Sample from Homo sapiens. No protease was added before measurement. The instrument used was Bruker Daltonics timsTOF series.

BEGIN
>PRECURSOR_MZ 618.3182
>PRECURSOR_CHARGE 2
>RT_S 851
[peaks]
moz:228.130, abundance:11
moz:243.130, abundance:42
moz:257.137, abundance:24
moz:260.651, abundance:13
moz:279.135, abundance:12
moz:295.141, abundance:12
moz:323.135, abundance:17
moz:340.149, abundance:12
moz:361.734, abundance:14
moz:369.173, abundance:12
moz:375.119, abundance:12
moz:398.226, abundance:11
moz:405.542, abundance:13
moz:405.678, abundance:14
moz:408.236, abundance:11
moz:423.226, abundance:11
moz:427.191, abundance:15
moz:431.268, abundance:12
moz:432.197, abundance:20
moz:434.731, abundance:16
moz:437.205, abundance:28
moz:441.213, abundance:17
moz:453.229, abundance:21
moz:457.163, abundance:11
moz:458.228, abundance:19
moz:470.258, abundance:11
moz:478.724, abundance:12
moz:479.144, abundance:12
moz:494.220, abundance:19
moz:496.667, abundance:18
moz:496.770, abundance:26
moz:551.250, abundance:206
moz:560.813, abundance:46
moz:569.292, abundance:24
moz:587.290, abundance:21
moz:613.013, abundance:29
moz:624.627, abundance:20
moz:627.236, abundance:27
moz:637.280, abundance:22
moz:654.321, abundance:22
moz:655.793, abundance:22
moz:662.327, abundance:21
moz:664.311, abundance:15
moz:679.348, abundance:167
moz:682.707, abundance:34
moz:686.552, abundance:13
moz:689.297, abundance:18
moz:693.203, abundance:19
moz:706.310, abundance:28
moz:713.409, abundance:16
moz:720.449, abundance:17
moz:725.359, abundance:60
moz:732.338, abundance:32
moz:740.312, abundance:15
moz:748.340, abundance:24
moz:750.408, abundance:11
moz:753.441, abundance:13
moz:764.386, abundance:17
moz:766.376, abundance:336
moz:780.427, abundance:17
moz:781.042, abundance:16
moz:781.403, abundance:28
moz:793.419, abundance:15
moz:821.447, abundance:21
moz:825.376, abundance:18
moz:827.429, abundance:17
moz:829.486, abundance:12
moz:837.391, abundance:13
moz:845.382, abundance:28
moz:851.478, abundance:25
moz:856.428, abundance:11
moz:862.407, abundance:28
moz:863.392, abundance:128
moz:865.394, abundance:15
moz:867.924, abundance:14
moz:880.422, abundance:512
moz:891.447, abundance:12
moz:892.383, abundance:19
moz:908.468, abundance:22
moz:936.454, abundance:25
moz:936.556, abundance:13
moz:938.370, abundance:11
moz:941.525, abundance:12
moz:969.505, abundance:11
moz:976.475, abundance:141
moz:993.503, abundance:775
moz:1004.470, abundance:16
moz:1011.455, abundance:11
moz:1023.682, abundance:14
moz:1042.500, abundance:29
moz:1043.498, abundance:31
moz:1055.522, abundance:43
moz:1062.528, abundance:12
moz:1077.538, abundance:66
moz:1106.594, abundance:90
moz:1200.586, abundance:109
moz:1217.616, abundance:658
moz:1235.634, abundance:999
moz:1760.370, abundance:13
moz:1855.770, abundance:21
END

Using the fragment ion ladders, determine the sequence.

The precursor has m/z 618.3182 and charge 2+, which gives a neutral mass of 1234.622 Da.

y series, C-terminal end first, starting from the mass of water plus a proton (19.018):
y? 437.205: +418.187 = residues not identified by this step
y? 551.250: +114.045 = N
y? 679.348: +128.098 = K
y? 766.376: +87.028 = S
y? 880.422: +114.046 = N
y? 993.503: +113.081 = L/I
y? 1106.594: +113.091 = L/I
Gap from the last y ion to MH+: 129.04 = E

b-ion ladder, read starting at the N-terminus, from a single proton (1.007):
b2 243.130: +242.123 = a gap, perhaps E + L/I, or K + N
b4 470.258: +227.128 = a gap, perhaps A + R, or L/I + N, or Q + V

What the steps support is ELLNSKN{418.187}; they leave the rest open. L stands for leucine or isoleucine, which have the same mass.

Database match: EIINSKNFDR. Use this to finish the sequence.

Gap 418.187 -> FDR (418.196)
Whole peptide: calculated 1234.631 Da, measured 1234.622.

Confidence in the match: very high
Identified fragments:
m/z 228.130: int(IN)
m/z 243.130: b2
m/z 432.197: y7-NH3^2
m/z 437.205: y3
m/z 453.229: b4-NH3
m/z 470.258: b4
m/z 551.250: y4
m/z 662.327: y5-NH3
m/z 679.348: y5
m/z 766.376: y6
m/z 781.403: b7-H2O
m/z 862.407: y7-H2O
m/z 863.392: y7-NH3
m/z 880.422: y7
m/z 976.475: y8-NH3
m/z 993.503: y8
m/z 1043.498: b9-H2O
m/z 1106.594: y9
m/z 1235.634: precursor